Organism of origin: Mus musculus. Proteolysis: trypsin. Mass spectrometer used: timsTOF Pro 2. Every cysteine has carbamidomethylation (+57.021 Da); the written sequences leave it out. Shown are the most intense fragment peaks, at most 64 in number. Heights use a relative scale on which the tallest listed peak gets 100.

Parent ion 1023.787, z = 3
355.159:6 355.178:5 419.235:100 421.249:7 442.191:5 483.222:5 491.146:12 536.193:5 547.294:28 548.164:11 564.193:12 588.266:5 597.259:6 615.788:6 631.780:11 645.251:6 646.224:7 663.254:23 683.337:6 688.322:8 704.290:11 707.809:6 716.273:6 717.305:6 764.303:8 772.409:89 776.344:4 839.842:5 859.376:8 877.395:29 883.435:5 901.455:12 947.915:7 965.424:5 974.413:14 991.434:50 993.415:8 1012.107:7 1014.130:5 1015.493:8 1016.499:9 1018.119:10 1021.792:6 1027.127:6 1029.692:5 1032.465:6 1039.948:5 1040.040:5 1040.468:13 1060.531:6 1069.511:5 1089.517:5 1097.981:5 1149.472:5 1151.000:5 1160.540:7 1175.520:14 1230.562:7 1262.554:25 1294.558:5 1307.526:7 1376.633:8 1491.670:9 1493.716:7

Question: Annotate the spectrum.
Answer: 355.159 (int(PAAD)), 419.235 (y3), 442.191 (int(PAADS)), 536.193 (a5), 547.294 (y4), 564.193 (b5), 588.266 (y10^2+), 631.780 (y11^2+), 645.251 (b6-H2O), 646.224 (b6-NH3), 663.254 (b6), 688.322 (y12^2+), 764.303 (b7), 772.409 (y7), 859.376 (b8-H2O), 877.395 (b8), 883.435 (y8-H2O), 901.455 (y8), 974.413 (b9-NH3), 991.434 (b9), 1015.493 (y9), 1016.499 (y9 isotope), 1018.119 (parent-NH3^3+), 1039.948 (y19^2+), 1175.520 (y10), 1230.562 (b12), 1262.554 (y11)

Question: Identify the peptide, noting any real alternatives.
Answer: QCM[Oxidation]GAVTLNPAADSFDISCNEPGAQPFR (0.99)

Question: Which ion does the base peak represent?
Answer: m/z 419.235 is due to y3, that is, the last 3 residues (PFR), charge 1+.